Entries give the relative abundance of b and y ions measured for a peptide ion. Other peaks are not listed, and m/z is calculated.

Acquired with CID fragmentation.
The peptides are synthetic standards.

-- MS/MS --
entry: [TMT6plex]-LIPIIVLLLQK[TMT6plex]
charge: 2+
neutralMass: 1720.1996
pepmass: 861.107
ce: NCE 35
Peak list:
• 343.254 → 330 <b1>,
• 376.276 → 130 <y1>,
• 456.338 → 519 <b2>,
• 504.334 → 110 <y2>,
• 553.391 → 10 <b3>,
• 617.418 → 130 <y3>,
• 633.442 → 50 <y9^2+>,
• 666.475 → 70 <b4>,
• 689.984 → 20 <y10^2+>,
• 730.502 → 120 <y4>,
• 779.559 → 90 <b5>,
• 843.586 → 200 <y5>,
• 878.628 → 60 <b6>,
• 942.655 → 110 <y6>,
• 991.712 → 90 <b7>,
• 1055.739 → 60 <y7>,
• 1104.796 → 90 <b8>,
• 1168.823 → 20 <y8>,
• 1217.880 → 50 <b9>,
• 1265.876 → 999 <y9>,
• 1345.938 → 40 <b10>,
• 1378.960 → 120 <y10>

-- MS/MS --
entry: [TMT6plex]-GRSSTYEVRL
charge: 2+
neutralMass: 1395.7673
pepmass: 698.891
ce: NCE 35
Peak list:
• 387.271 → 606 <y3>,
• 443.293 → 36 <b2>,
• 505.759 → 125 <b7^2+>,
• 555.293 → 54 <b8^2+>,
• 555.799 → 36 <y9^2+>,
• 633.344 → 999 <b9^2+>,
• 867.457 → 36 <y7>,
• 881.468 → 54 <b6>,
• 954.489 → 89 <y8>,
• 1010.510 → 874 <b7>,
• 1109.579 → 54 <b8>,
• 1110.590 → 36 <y9>

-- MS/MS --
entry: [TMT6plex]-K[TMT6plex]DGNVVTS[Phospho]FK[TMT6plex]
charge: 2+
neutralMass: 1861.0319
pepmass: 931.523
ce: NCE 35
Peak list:
• 376.276 → 20 <y1>,
• 523.344 → 60 <y2>,
• 587.428 → 30 <b1>,
• 702.455 → 230 <b2>,
• 743.889 → 40 <b9^2+>,
• 873.519 → 999 <b4>,
• 890.459 → 20 <y5>,
• 972.588 → 30 <b5>,
• 1071.656 → 50 <b6>,
• 1160.591 → 100 <y8>,
• 1172.704 → 20 <b7>

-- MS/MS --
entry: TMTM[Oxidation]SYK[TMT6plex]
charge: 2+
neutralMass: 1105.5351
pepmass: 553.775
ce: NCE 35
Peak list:
• 233.095 → 50 <b2>,
• 334.143 → 60 <b3>,
• 376.276 → 519 <y1>,
• 387.207 → 70 <y4^2+>,
• 437.731 → 999 <y5^2+>,
• 481.179 → 120 <b4>,
• 503.251 → 70 <y6^2+>,
• 539.339 → 330 <y2>,
• 568.211 → 40 <b5>,
• 626.371 → 460 <y3>,
• 731.274 → 110 <b6>,
• 773.406 → 210 <y4>,
• 874.454 → 160 <y5>

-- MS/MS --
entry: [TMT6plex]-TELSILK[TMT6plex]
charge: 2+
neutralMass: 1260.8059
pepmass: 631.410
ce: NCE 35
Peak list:
• 331.218 → 280 <b1>,
• 376.276 → 739 <y1>,
• 460.260 → 999 <b2>,
• 489.360 → 919 <y2>,
• 573.345 → 509 <b3>,
• 602.444 → 370 <y3>,
• 660.377 → 509 <b4>,
• 689.476 → 869 <y4>,
• 773.461 → 579 <b5>,
• 802.560 → 759 <y5>,
• 886.545 → 569 <b6>,
• 931.603 → 410 <y6>

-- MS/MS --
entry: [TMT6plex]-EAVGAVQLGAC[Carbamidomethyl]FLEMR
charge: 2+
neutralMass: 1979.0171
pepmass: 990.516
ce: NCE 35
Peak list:
• 306.159 → 132 <y2>,
• 359.213 → 395 <b1>,
• 430.250 → 582 <b2>,
• 435.202 → 44 <y3>,
• 492.225 → 22 <y8^2+>,
• 529.318 → 494 <b3>,
• 548.286 → 77 <y4>,
• 548.768 → 22 <y9^2+>,
• 586.340 → 516 <b4>,
• 612.797 → 11 <y10^2+>,
• 657.377 → 900 <b5>,
• 662.331 → 11 <y11^2+>,
• 695.354 → 143 <y5>,
• 697.850 → 33 <y12^2+>,
• 726.360 → 11 <y13^2+>,
• 756.445 → 637 <b6>,
• 775.895 → 55 <y14^2+>,
• 811.413 → 55 <y15^2+>,
• 855.385 → 395 <y6>,
• 884.504 → 790 <b7>,
• 926.422 → 417 <y7>,
• 983.444 → 165 <y8>,
• 997.588 → 132 <b8>,
• 1054.609 → 176 <b9>,
• 1096.528 → 516 <y9>,
• 1125.646 → 220 <b10>,
• 1224.586 → 659 <y10>,
• 1285.677 → 99 <b11>,
• 1323.655 → 472 <y11>,
• 1394.692 → 274 <y12>,
• 1432.746 → 66 <b12>,
• 1451.713 → 999 <y13>,
• 1545.830 → 110 <b13>,
• 1550.782 → 329 <y14>,
• 1621.819 → 329 <y15>,
• 1674.872 → 230 <b14>,
• 1805.913 → 99 <b15>

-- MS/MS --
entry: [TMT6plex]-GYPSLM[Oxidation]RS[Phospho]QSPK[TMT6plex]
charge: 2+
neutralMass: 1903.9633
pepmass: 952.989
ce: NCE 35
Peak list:
• 287.192 → 10 <b1>,
• 376.276 → 170 <y1>,
• 450.255 → 120 <b2>,
• 473.328 → 440 <y2>,
• 547.308 → 10 <b3>,
• 560.361 → 80 <y3>,
• 634.340 → 30 <b4>,
• 636.323 → 20 <y8^2+>,
• 673.312 → 20 <b9^2+>,
• 679.839 → 70 <y9^2+>,
• 688.419 → 100 <y4>,
• 716.828 → 30 <b10^2+>,
• 728.365 → 70 <y10^2+>,
• 747.424 → 70 <b5>,
• 765.355 → 120 <b11^2+>,
• 809.897 → 50 <y11^2+>,
• 855.417 → 739 <y5>,
• 894.459 → 999 <b6>,
• 1011.519 → 30 <y6>,
• 1050.560 → 60 <b7>,
• 1158.554 → 20 <y7>,
• 1271.638 → 40 <y8>,
• 1345.617 → 20 <b9>,
• 1358.670 → 40 <y9>,
• 1432.649 → 40 <b10>,
• 1455.723 → 90 <y10>,
• 1529.702 → 60 <b11>

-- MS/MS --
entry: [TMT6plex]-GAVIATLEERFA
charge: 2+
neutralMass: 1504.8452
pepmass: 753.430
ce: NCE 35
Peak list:
• 237.123 → 10 <y2>,
• 287.192 → 40 <b1>,
• 358.229 → 80 <b2>,
• 393.224 → 60 <y3>,
• 433.224 → 20 <y7^2+>,
• 457.297 → 160 <b3>,
• 468.743 → 20 <y8^2+>,
• 522.267 → 200 <y4>,
• 525.285 → 40 <y9^2+>,
• 570.381 → 190 <b4>,
• 574.819 → 20 <y10^2+>,
• 610.338 → 20 <y11^2+>,
• 635.372 → 250 <b10^2+>,
• 641.418 → 130 <b5>,
• 651.310 → 200 <y5>,
• 708.906 → 999 <b11^2+>,
• 742.466 → 140 <b6>,
• 764.394 → 30 <y6>,
• 855.550 → 80 <b7>,
• 865.441 → 90 <y7>,
• 936.479 → 140 <y8>,
• 984.593 → 310 <b8>,
• 1049.563 → 160 <y9>,
• 1113.635 → 70 <b9>,
• 1148.631 → 60 <y10>,
• 1219.668 → 20 <y11>

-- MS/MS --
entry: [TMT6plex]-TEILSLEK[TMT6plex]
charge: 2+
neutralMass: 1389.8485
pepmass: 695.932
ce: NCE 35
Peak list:
• 331.218 → 66 <b1>,
• 353.221 → 9 <y4^2+>,
• 376.276 → 342 <y1>,
• 460.260 → 438 <b2>,
• 466.305 → 13 <y6^2+>,
• 505.318 → 276 <y2>,
• 530.826 → 31 <y7^2+>,
• 573.345 → 403 <b3>,
• 618.402 → 210 <y3>,
• 686.429 → 999 <b4>,
• 705.434 → 377 <y4>,
• 773.461 → 202 <b5>,
• 818.518 → 434 <y5>,
• 886.545 → 105 <b6>,
• 931.603 → 311 <y6>,
• 1015.587 → 315 <b7>,
• 1060.645 → 158 <y7>

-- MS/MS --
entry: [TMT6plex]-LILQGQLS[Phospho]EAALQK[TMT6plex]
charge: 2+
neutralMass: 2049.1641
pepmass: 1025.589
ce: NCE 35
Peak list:
• 343.254 → 390 <b1>,
• 376.276 → 759 <y1>,
• 456.338 → 709 <b2>,
• 504.334 → 440 <y2>,
• 528.270 → 50 <y7^2+>,
• 569.422 → 659 <b3>,
• 584.812 → 50 <y8^2+>,
• 617.418 → 450 <y3>,
• 648.842 → 30 <y9^2+>,
• 677.352 → 30 <y10^2+>,
• 688.456 → 490 <y4>,
• 697.481 → 999 <b4>,
• 741.382 → 100 <y11^2+>,
• 754.502 → 340 <b5>,
• 759.493 → 559 <y5>,
• 797.924 → 90 <y12^2+>,
• 854.466 → 180 <y13^2+>,
• 882.561 → 899 <b6>,
• 888.535 → 659 <y6>,
• 995.645 → 899 <b7>,
• 1055.534 → 190 <y7>,
• 1162.643 → 100 <b8>,
• 1168.618 → 140 <y8>,
• 1291.686 → 80 <b9>,
• 1296.676 → 20 <y9>,
• 1353.698 → 380 <y10>,
• 1362.723 → 160 <b10>,
• 1433.760 → 180 <b11>,
• 1481.756 → 60 <y11>,
• 1546.844 → 200 <b12>,
• 1594.840 → 240 <y12>,
• 1674.903 → 200 <b13>,
• 1707.924 → 100 <y13>

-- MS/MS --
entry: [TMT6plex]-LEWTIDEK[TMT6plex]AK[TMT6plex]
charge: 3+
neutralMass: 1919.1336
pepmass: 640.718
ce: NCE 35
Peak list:
• 343.254 → 60 <b1>,
• 376.276 → 60 <y1>,
• 402.789 → 170 <y3^2+>,
• 447.313 → 70 <y2>,
• 467.310 → 999 <y4^2+>,
• 472.297 → 140 <b2>,
• 524.824 → 50 <y5^2+>,
• 581.366 → 50 <y6^2+>,
• 658.376 → 40 <b3>,
• 724.929 → 250 <y8^2+>,
• 737.421 → 50 <b8^2+>,
• 759.424 → 80 <b4>,
• 772.940 → 70 <b9^2+>,
• 789.451 → 110 <y9^2+>,
• 804.571 → 40 <y3>,
• 872.508 → 80 <b5>,
• 933.613 → 20 <y4>,
• 987.535 → 350 <b6>,
• 1048.640 → 20 <y5>,
• 1116.578 → 40 <b7>